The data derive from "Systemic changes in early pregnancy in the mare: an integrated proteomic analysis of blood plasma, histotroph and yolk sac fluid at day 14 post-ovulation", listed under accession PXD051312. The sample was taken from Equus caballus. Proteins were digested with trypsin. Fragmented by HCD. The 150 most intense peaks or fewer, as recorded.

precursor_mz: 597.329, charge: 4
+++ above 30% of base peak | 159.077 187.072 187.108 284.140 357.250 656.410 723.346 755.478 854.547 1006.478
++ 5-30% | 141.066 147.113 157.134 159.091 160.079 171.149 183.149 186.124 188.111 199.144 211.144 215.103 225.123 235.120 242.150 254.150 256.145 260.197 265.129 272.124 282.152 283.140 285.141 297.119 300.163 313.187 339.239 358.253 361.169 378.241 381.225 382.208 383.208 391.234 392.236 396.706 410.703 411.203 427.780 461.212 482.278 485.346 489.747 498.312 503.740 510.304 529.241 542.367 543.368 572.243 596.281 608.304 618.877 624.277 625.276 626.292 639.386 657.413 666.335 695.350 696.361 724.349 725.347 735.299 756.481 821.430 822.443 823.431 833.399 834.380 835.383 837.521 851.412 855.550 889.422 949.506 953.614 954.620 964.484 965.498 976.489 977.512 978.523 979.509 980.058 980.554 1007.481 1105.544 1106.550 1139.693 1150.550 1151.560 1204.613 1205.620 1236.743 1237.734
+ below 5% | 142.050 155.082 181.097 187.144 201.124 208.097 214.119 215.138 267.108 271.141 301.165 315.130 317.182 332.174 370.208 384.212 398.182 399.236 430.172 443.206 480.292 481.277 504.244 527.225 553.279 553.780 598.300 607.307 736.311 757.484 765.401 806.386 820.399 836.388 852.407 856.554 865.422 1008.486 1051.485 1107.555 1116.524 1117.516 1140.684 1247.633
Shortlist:
- DALQPPHEYVPWVVVNGKPLK (near certain)
PTMs: none | Elemental formula: C113H172N28O29 | Calculated mass: 2385.2845 Da | Explained intensity: 48% | Bonds covered: 13 of 20 | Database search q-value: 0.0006 | Organism: Equus caballus | Termini: one end was not made by the enzyme | Residues the ladder does not order: D1-A2, L3-Y9
Peak identities:
* 147.11 = y1
* 260.20 = y2
* 357.25 = y3
* 485.35 = y4
* 542.37 = y5
* 656.41 = y6
* 755.48 = y7
* 378.24 = y7++
* 854.55 = y8
* 427.78 = y8++
* 953.61 = y9
* 1139.69 = y10
* 1236.74 = y11
* 618.88 = y11++
* 187.07 = b2
* 1051.49 = b9
* 1150.55 = b10
* 339.24 = y3-H2O
* 639.39 = y6-NH3
* 837.52 = y8-NH3
* 159.08 = a2
* 271.14 = internal VNG
* 313.19 = internal ALQ
* 332.17 = internal PPH
* 370.21 = internal VVNG
* 383.21 = internal VPW
* 399.24 = internal VNGK
* 430.17 = internal HEY
* 461.21 = internal PPHE
* 482.28 = internal VPWV
* 527.23 = internal PHEY
* 529.24 = internal HEYV
* 624.28 = internal PPHEY
* 626.29 = internal PHEYV
* 723.35 = internal PPHEYV
* 159.09 = imm W
* 160.08 = a2 iso1
* 358.25 = y3 iso1
* 384.21 = internal VPW iso1
* 543.37 = y5 iso1
* 625.28 = internal PPHEY iso1
* 657.41 = y6 iso1
* 724.35 = internal PPHEYV iso1
* 725.35 = internal PPHEYV iso2
* 756.48 = y7 iso1
* 757.48 = y7 iso2
* 855.55 = y8 iso1
* 856.55 = y8 iso2
* 954.62 = y9 iso1
* 1151.56 = b10 iso1